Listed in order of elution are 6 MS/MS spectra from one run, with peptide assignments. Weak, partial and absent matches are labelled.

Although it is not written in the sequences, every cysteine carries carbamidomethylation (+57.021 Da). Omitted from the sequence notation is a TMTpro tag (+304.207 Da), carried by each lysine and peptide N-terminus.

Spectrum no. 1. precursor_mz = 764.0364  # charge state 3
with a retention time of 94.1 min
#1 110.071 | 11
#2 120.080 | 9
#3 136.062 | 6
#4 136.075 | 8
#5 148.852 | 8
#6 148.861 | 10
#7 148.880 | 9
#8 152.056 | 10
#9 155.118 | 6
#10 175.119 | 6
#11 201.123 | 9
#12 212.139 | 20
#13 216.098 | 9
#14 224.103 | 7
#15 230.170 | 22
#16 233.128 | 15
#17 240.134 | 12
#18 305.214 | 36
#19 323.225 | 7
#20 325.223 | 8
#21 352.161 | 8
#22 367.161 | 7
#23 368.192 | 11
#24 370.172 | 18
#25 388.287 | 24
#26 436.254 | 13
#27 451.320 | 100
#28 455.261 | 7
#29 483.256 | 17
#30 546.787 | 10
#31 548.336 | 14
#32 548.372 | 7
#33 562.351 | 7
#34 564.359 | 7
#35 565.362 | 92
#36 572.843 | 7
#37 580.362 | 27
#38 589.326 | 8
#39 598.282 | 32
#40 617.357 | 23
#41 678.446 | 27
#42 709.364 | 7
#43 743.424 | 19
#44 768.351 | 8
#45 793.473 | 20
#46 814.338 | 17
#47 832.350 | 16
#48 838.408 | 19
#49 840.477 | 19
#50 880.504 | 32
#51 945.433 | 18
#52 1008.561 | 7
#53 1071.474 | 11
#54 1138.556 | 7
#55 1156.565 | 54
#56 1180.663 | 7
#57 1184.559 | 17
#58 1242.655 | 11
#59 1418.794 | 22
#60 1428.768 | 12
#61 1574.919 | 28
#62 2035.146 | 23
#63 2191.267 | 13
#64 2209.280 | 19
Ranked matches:
#1 MWSESS[Phospho]LDEPYEK via the M+1 peak [0.45]
#2 MWSES[Phospho]SLDEPYEK via the M+1 peak [0.35]
Marked peaks under the best match:
#1 110.071 | 11 [?]
#2 120.080 | 9 [?]
#3 136.062 | 6 [?]
#4 136.075 | 8 [immonium Y]
#5 148.852 | 8 [?]
#6 148.861 | 10 [?]
#7 148.880 | 9 [?]
#8 152.056 | 10 [?]
#9 155.118 | 6 [?]
#10 175.119 | 6 [?]
#11 201.123 | 9 [?]
#12 212.139 | 20 [?]
#13 216.098 | 9 [?]
#14 224.103 | 7 [?]
#15 230.170 | 22 [?]
#16 233.128 | 15 [?]
#17 240.134 | 12 [?]
#18 305.214 | 36 [cleaved tag]
#19 323.225 | 7 [?]
#20 325.223 | 8 [?]
#21 352.161 | 8 [?]
#22 367.161 | 7 [?]
#23 368.192 | 11 [?]
#24 370.172 | 18 [?]
#25 388.287 | 24 [?]
#26 436.254 | 13 [b1]
#27 451.320 | 100 [y1]
#28 455.261 | 7 [?]
#29 483.256 | 17 [?]
#30 546.787 | 10 [?]
#31 548.336 | 14 [?]
#32 548.372 | 7 [?]
#33 562.351 | 7 [y2-H2O]
#34 564.359 | 7 [?]
#35 565.362 | 92 [?]
#36 572.843 | 7 [?]
#37 580.362 | 27 [y2]
#38 589.326 | 8 [?]
#39 598.282 | 32 [?]
#40 617.357 | 23 [?]
#41 678.446 | 27 [?]
#42 709.364 | 7 [b3]
#43 743.424 | 19 [y3]
#44 768.351 | 8 [?]
#45 793.473 | 20 [?]
#46 814.338 | 17 [?]
#47 832.350 | 16 [?]
#48 838.408 | 19 [b4]
#49 840.477 | 19 [y4]
#50 880.504 | 32 [?]
#51 945.433 | 18 [?]
#52 1008.561 | 7 [?]
#53 1071.474 | 11 [?]
#54 1138.556 | 7 [?]
#55 1156.565 | 54 [?]
#56 1180.663 | 7 [?]
#57 1184.559 | 17 [?]
#58 1242.655 | 11 [?]
#59 1418.794 | 22 [?]
#60 1428.768 | 12 [?]
#61 1574.919 | 28 [?]
#62 2035.146 | 23 [?]
#63 2191.267 | 13 [?]
#64 2209.280 | 19 [?]

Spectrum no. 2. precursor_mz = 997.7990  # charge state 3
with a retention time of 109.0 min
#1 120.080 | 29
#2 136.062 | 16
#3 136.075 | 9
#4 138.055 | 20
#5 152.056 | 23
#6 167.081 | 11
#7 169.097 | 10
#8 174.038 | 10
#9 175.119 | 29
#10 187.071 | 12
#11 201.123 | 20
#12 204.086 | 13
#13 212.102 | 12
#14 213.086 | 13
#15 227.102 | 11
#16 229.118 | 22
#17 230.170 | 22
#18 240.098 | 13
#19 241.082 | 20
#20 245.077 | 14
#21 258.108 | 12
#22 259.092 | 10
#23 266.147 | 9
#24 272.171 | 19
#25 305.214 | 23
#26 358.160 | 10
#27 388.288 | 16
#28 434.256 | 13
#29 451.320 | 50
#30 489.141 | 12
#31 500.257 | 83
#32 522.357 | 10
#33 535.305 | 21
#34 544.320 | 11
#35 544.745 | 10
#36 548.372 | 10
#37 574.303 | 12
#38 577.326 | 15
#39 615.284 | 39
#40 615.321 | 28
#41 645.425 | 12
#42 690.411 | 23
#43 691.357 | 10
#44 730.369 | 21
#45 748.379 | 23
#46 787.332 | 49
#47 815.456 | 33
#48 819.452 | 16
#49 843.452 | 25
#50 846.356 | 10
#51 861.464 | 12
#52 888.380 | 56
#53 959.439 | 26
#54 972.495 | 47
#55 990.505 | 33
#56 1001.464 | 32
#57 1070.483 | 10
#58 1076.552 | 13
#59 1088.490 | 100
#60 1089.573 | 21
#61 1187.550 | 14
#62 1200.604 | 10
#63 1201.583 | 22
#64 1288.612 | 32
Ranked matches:
#1 ETS[Phospho]SGIEVEASDLSLSLTGDDGGPNR via the M+1 peak [0.50]
#2 ETSS[Phospho]GIEVEASDLSLSLTGDDGGPNR via the M+1 peak [0.45]
Organism: Mus musculus
Marked peaks under the best match:
#1 120.080 | 29 [?]
#2 136.062 | 16 [?]
#3 136.075 | 9 [?]
#4 138.055 | 20 [?]
#5 152.056 | 23 [?]
#6 167.081 | 11 [?]
#7 169.097 | 10 [?]
#8 174.038 | 10 [?]
#9 175.119 | 29 [y1]
#10 187.071 | 12 [?]
#11 201.123 | 20 [internal-LS]
#12 204.086 | 13 [?]
#13 212.102 | 12 [internal-PN]
#14 213.086 | 13 [?]
#15 227.102 | 11 [?]
#16 229.118 | 22 [internal-EV]
#17 230.170 | 22 [?]
#18 240.098 | 13 [?]
#19 241.082 | 20 [?]
#20 245.077 | 14 [?]
#21 258.108 | 12 [?]
#22 259.092 | 10 [?]
#23 266.147 | 9 [?]
#24 272.171 | 19 [?]
#25 305.214 | 23 [cleaved tag]
#26 358.160 | 10 [internal-EVE]
#27 388.288 | 16 [?]
#28 434.256 | 13 [b1]
#29 451.320 | 50 [?]
#30 489.141 | 12 [?]
#31 500.257 | 83 [y5]
#32 522.357 | 10 [?]
#33 535.305 | 21 [b2]
#34 544.320 | 11 [?]
#35 544.745 | 10 [?]
#36 548.372 | 10 [?]
#37 574.303 | 12 [?]
#38 577.326 | 15 [?]
#39 615.284 | 39 [y6]
#40 615.321 | 28 [?]
#41 645.425 | 12 [?]
#42 690.411 | 23 [?]
#43 691.357 | 10 [b4-H3PO4]
#44 730.369 | 21 [?]
#45 748.379 | 23 [b5-H3PO4]
#46 787.332 | 49 [y8]
#47 815.456 | 33 [?]
#48 819.452 | 16 [?]
#49 843.452 | 25 [?]
#50 846.356 | 10 [b5]
#51 861.464 | 12 [b6-H3PO4]
#52 888.380 | 56 [y9]
#53 959.439 | 26 [b6]
#54 972.495 | 47 [?]
#55 990.505 | 33 [b7-H3PO4]
#56 1001.464 | 32 [y10]
#57 1070.483 | 10 [?]
#58 1076.552 | 13 [?]
#59 1088.490 | 100 [b7]
#60 1089.573 | 21 [b8-H3PO4]
#61 1187.550 | 14 [b8]
#62 1200.604 | 10 [?]
#63 1201.583 | 22 [y12]
#64 1288.612 | 32 [y13]

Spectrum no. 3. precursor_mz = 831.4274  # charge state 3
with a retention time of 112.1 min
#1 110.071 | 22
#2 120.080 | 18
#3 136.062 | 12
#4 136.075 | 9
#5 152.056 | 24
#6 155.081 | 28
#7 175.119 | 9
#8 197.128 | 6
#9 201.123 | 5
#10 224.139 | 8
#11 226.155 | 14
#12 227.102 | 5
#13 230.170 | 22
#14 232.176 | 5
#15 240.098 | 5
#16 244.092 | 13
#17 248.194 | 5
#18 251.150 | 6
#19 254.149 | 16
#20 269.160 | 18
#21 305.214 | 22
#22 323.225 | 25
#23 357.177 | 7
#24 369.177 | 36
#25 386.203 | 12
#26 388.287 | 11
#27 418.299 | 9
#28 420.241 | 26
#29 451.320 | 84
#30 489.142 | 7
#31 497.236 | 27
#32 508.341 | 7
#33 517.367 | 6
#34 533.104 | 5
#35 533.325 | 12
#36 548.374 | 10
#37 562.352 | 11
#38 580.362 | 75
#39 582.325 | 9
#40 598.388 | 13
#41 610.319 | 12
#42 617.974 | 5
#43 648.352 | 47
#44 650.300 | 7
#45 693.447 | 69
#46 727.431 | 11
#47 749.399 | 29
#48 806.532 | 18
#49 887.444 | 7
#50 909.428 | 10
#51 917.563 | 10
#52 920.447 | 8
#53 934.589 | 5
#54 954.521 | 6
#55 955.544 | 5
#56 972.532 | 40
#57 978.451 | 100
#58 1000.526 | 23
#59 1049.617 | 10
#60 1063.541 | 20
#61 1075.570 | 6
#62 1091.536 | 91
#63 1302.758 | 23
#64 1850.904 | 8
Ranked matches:
#1 DIDTCS[Phospho]IPGVDQLIEK via the M+1 peak [0.99]
Explained intensity: 63%
Organism: Mus musculus
Marked peaks:
#1 110.071 | 22 [?]
#2 120.080 | 18 [?]
#3 136.062 | 12 [?]
#4 136.075 | 9 [?]
#5 152.056 | 24 [?]
#6 155.081 | 28 [internal-PG]
#7 175.119 | 9 [?]
#8 197.128 | 6 [?]
#9 201.123 | 5 [?]
#10 224.139 | 8 [?]
#11 226.155 | 14 [?]
#12 227.102 | 5 [?]
#13 230.170 | 22 [?]
#14 232.176 | 5 [?]
#15 240.098 | 5 [?]
#16 244.092 | 13 [internal-DQ]
#17 248.194 | 5 [?]
#18 251.150 | 6 [?]
#19 254.149 | 16 [internal-PGV]
#20 269.160 | 18 [?]
#21 305.214 | 22 [cleaved tag]
#22 323.225 | 25 [?]
#23 357.177 | 7 [internal-DQL]
#24 369.177 | 36 [internal-PGVD]
#25 386.203 | 12 [?]
#26 388.287 | 11 [?]
#27 418.299 | 9 [?]
#28 420.241 | 26 [b1]
#29 451.320 | 84 [y1]
#30 489.142 | 7 [?]
#31 497.236 | 27 [internal-PGVDQ]
#32 508.341 | 7 [?]
#33 517.367 | 6 [?]
#34 533.104 | 5 [?]
#35 533.325 | 12 [b2]
#36 548.374 | 10 [?]
#37 562.352 | 11 [y2-H2O]
#38 580.362 | 75 [y2]
#39 582.325 | 9 [?]
#40 598.388 | 13 [?]
#41 610.319 | 12 [internal-PGVDQL]
#42 617.974 | 5 [?]
#43 648.352 | 47 [b3]
#44 650.300 | 7 [?]
#45 693.447 | 69 [y3]
#46 727.431 | 11 [?]
#47 749.399 | 29 [b4]
#48 806.532 | 18 [y4]
#49 887.444 | 7 [?]
#50 909.428 | 10 [b5]
#51 917.563 | 10 [y5-NH3]
#52 920.447 | 8 [?]
#53 934.589 | 5 [y5]
#54 954.521 | 6 [?]
#55 955.544 | 5 [?]
#56 972.532 | 40 [?]
#57 978.451 | 100 [b6-H3PO4]
#58 1000.526 | 23 [?]
#59 1049.617 | 10 [y6]
#60 1063.541 | 20 [?]
#61 1075.570 | 6 [?]
#62 1091.536 | 91 [b7-H3PO4]
#63 1302.758 | 23 [y9]
#64 1850.904 | 8 [?]

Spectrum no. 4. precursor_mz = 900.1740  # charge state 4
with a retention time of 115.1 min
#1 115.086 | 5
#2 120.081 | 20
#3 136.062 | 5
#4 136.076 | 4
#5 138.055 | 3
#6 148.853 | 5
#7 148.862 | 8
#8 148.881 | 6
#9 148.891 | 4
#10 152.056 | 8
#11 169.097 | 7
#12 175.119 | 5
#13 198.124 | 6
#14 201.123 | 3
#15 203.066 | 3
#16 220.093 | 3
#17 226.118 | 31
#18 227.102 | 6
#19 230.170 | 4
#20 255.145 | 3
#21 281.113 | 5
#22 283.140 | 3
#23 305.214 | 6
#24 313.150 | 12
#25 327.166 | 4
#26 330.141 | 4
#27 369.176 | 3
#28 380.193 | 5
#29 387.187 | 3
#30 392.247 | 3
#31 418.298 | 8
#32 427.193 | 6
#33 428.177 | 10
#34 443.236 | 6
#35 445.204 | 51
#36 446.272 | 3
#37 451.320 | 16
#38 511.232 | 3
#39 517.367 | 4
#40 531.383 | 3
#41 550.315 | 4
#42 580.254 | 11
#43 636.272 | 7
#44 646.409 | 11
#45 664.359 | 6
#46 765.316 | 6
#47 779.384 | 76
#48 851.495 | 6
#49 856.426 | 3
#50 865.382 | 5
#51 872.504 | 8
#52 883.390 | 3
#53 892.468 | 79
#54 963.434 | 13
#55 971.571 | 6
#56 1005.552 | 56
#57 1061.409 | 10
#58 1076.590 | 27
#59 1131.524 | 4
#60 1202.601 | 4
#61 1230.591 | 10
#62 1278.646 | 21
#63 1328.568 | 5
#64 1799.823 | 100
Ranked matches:
#1 SSANDLLASDIFASEPPGQMS[Phospho]PTGQPAVPQSN [0.75]
#2 SSANDLLASDIFASEPPGQMSPT[Phospho]GQPAVPQSN [0.10]
#3 SSANDLLASDIFAS[Phospho]EPPGQMSPTGQPAVPQSN [0.05]
Organism: Mus musculus
Marked peaks under the best match:
#1 115.086 | 5 [?]
#2 120.081 | 20 [immonium F]
#3 136.062 | 5 [?]
#4 136.076 | 4 [?]
#5 138.055 | 3 [?]
#6 148.853 | 5 [?]
#7 148.862 | 8 [?]
#8 148.881 | 6 [?]
#9 148.891 | 4 [?]
#10 152.056 | 8 [?]
#11 169.097 | 7 [internal-PA]
#12 175.119 | 5 [?]
#13 198.124 | 6 [internal-QP-CO]
#14 201.123 | 3 [?]
#15 203.066 | 3 [y2-NH3]
#16 220.093 | 3 [y2]
#17 226.118 | 31 [internal-QP]
#18 227.102 | 6 [internal-EP]
#19 230.170 | 4 [?]
#20 255.145 | 3 [?]
#21 281.113 | 5 [?]
#22 283.140 | 3 [internal-PGQ]
#23 305.214 | 6 [cleaved tag]
#24 313.150 | 12 [internal-PQS]
#25 327.166 | 4 [?]
#26 330.141 | 4 [y3-H2O]
#27 369.176 | 3 [?]
#28 380.193 | 5 [internal-PPGQ]
#29 387.187 | 3 [internal-LASD]
#30 392.247 | 3 [b1]
#31 418.298 | 8 [?]
#32 427.193 | 6 [y4-H2O]
#33 428.177 | 10 [y4-NH3]
#34 443.236 | 6 [?]
#35 445.204 | 51 [y4]
#36 446.272 | 3 [?]
#37 451.320 | 16 [?]
#38 511.232 | 3 [internal-PPGQM]
#39 517.367 | 4 [?]
#40 531.383 | 3 [?]
#41 550.315 | 4 [b3]
#42 580.254 | 11 [?]
#43 636.272 | 7 [?]
#44 646.409 | 11 [?]
#45 664.359 | 6 [b4]
#46 765.316 | 6 [?]
#47 779.384 | 76 [b5]
#48 851.495 | 6 [?]
#49 856.426 | 3 [?]
#50 865.382 | 5 [?]
#51 872.504 | 8 [?]
#52 883.390 | 3 [?]
#53 892.468 | 79 [b6]
#54 963.434 | 13 [?]
#55 971.571 | 6 [?]
#56 1005.552 | 56 [b7]
#57 1061.409 | 10 [?]
#58 1076.590 | 27 [b8]
#59 1131.524 | 4 [?]
#60 1202.601 | 4 [?]
#61 1230.591 | 10 [?]
#62 1278.646 | 21 [b10]
#63 1328.568 | 5 [?]
#64 1799.823 | 100 [?]

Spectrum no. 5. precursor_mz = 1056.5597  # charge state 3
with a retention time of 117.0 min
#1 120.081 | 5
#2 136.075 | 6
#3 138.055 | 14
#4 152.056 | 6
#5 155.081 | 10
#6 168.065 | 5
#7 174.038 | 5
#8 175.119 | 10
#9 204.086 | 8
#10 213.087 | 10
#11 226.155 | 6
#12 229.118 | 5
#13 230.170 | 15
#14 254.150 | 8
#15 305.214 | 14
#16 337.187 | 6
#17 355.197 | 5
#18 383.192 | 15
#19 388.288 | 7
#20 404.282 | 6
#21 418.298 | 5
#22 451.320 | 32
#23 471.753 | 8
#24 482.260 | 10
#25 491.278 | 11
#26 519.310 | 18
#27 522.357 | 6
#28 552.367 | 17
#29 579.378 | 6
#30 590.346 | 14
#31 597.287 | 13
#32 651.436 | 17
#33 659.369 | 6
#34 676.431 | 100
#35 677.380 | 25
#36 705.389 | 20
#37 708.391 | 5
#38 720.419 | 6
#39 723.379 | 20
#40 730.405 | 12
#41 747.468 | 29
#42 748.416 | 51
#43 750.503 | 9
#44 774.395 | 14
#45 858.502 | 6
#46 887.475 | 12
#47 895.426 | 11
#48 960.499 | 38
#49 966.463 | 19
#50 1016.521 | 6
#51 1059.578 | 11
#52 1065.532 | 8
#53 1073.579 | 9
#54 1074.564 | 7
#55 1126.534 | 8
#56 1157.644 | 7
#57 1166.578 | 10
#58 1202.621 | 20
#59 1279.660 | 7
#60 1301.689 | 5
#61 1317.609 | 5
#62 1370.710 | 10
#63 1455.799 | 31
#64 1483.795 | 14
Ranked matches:
#1 GEVSAPDLEVS[Phospho]LPGVEVDIQAPGAK via the M+2 peak [0.99]
Explained intensity: 58%
Organism: Mus musculus
Marked peaks:
#1 120.081 | 5 [?]
#2 136.075 | 6 [?]
#3 138.055 | 14 [?]
#4 152.056 | 6 [?]
#5 155.081 | 10 [internal-PG]
#6 168.065 | 5 [?]
#7 174.038 | 5 [?]
#8 175.119 | 10 [?]
#9 204.086 | 8 [?]
#10 213.087 | 10 [internal-PD]
#11 226.155 | 6 [?]
#12 229.118 | 5 [internal-EV]
#13 230.170 | 15 [?]
#14 254.150 | 8 [internal-PGV]
#15 305.214 | 14 [cleaved tag]
#16 337.187 | 6 [?]
#17 355.197 | 5 [internal-VSAP]
#18 383.192 | 15 [internal-PGVE]
#19 388.288 | 7 [?]
#20 404.282 | 6 [?]
#21 418.298 | 5 [?]
#22 451.320 | 32 [y1]
#23 471.753 | 8 [?]
#24 482.260 | 10 [internal-PGVEV]
#25 491.278 | 11 [b2]
#26 519.310 | 18 [?]
#27 522.357 | 6 [y2]
#28 552.367 | 17 [?]
#29 579.378 | 6 [y3]
#30 590.346 | 14 [b3]
#31 597.287 | 13 [internal-PGVEVD]
#32 651.436 | 17 [?]
#33 659.369 | 6 [b4-H2O]
#34 676.431 | 100 [y4]
#35 677.380 | 25 [b4]
#36 705.389 | 20 [?]
#37 708.391 | 5 [?]
#38 720.419 | 6 [a5]
#39 723.379 | 20 [?]
#40 730.405 | 12 [b5-H2O]
#41 747.468 | 29 [y5]
#42 748.416 | 51 [b5]
#43 750.503 | 9 [?]
#44 774.395 | 14 [?]
#45 858.502 | 6 [y6-NH3]
#46 887.475 | 12 [?]
#47 895.426 | 11 [?]
#48 960.499 | 38 [b7]
#49 966.463 | 19 [?]
#50 1016.521 | 6 [?]
#51 1059.578 | 11 [?]
#52 1065.532 | 8 [?]
#53 1073.579 | 9 [b8]
#54 1074.564 | 7 [?]
#55 1126.534 | 8 [?]
#56 1157.644 | 7 [?]
#57 1166.578 | 10 [?]
#58 1202.621 | 20 [b9]
#59 1279.660 | 7 [y22-H2O²⁺]
#60 1301.689 | 5 [b10]
#61 1317.609 | 5 [?]
#62 1370.710 | 10 [b11-H3PO4]
#63 1455.799 | 31 [?]
#64 1483.795 | 14 [b12-H3PO4]

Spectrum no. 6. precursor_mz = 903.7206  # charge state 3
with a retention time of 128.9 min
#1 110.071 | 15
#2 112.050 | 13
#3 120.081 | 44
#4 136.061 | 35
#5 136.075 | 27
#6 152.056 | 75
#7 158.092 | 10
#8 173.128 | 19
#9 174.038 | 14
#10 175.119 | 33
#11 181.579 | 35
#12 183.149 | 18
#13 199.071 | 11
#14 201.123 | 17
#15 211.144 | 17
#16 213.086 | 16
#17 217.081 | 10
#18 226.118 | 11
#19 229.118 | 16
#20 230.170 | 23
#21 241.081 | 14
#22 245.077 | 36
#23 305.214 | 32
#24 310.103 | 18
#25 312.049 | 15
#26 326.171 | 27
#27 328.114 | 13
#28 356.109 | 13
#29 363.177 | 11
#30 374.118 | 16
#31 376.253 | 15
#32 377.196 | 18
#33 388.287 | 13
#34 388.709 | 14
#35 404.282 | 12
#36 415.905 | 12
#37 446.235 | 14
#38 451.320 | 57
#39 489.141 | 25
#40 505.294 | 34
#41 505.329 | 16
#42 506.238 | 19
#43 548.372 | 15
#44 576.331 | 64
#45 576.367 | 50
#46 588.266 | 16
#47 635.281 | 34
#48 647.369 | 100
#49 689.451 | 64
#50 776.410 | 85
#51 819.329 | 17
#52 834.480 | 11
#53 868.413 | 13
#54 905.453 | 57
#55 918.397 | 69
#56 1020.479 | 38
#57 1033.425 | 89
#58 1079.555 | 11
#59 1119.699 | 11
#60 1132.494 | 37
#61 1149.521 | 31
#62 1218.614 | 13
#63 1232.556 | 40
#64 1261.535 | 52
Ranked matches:
#1 AEAAEEDETVEVDVS[Phospho]DEEMAR via the M+1 peak [0.99]
Explained intensity: 55%
Organism: Mus musculus
Marked peaks:
#1 110.071 | 15 [?]
#2 112.050 | 13 [?]
#3 120.081 | 44 [?]
#4 136.061 | 35 [?]
#5 136.075 | 27 [?]
#6 152.056 | 75 [?]
#7 158.092 | 10 [y1-NH3]
#8 173.128 | 19 [internal-TV-CO]
#9 174.038 | 14 [?]
#10 175.119 | 33 [y1]
#11 181.579 | 35 [?]
#12 183.149 | 18 [?]
#13 199.071 | 11 [?]
#14 201.123 | 17 [internal-TV]
#15 211.144 | 17 [?]
#16 213.086 | 16 [?]
#17 217.081 | 10 [internal-ED-CO]
#18 226.118 | 11 [?]
#19 229.118 | 16 [internal-VE]
#20 230.170 | 23 [?]
#21 241.081 | 14 [?]
#22 245.077 | 36 [internal-ED]
#23 305.214 | 32 [cleaved tag]
#24 310.103 | 18 [?]
#25 312.049 | 15 [?]
#26 326.171 | 27 [?]
#27 328.114 | 13 [?]
#28 356.109 | 13 [internal-EED-H2O]
#29 363.177 | 11 [?]
#30 374.118 | 16 [internal-EED]
#31 376.253 | 15 [b1]
#32 377.196 | 18 [y3]
#33 388.287 | 13 [?]
#34 388.709 | 14 [?]
#35 404.282 | 12 [?]
#36 415.905 | 12 [?]
#37 446.235 | 14 [?]
#38 451.320 | 57 [?]
#39 489.141 | 25 [?]
#40 505.294 | 34 [b2]
#41 505.329 | 16 [?]
#42 506.238 | 19 [y4]
#43 548.372 | 15 [?]
#44 576.331 | 64 [b3]
#45 576.367 | 50 [?]
#46 588.266 | 16 [?]
#47 635.281 | 34 [y5]
#48 647.369 | 100 [b4]
#49 689.451 | 64 [?]
#50 776.410 | 85 [b5]
#51 819.329 | 17 [y7-H3PO4]
#52 834.480 | 11 [?]
#53 868.413 | 13 [?]
#54 905.453 | 57 [b6]
#55 918.397 | 69 [y8-H3PO4]
#56 1020.479 | 38 [b7]
#57 1033.425 | 89 [y9-H3PO4]
#58 1079.555 | 11 [?]
#59 1119.699 | 11 [?]
#60 1132.494 | 37 [y10-H3PO4]
#61 1149.521 | 31 [b8]
#62 1218.614 | 13 [?]
#63 1232.556 | 40 [b9-H2O]
#64 1261.535 | 52 [y11-H3PO4]

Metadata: Taxon: Mus musculus. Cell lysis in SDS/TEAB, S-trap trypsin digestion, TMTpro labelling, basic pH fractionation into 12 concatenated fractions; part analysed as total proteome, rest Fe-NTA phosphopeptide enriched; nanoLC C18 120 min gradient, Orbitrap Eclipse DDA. Sample conditions: material: chondrocytes; extract: phosphopeptide enriched (Fe-NTA); fraction: 06. Peptides were produced with trypsin as the protease.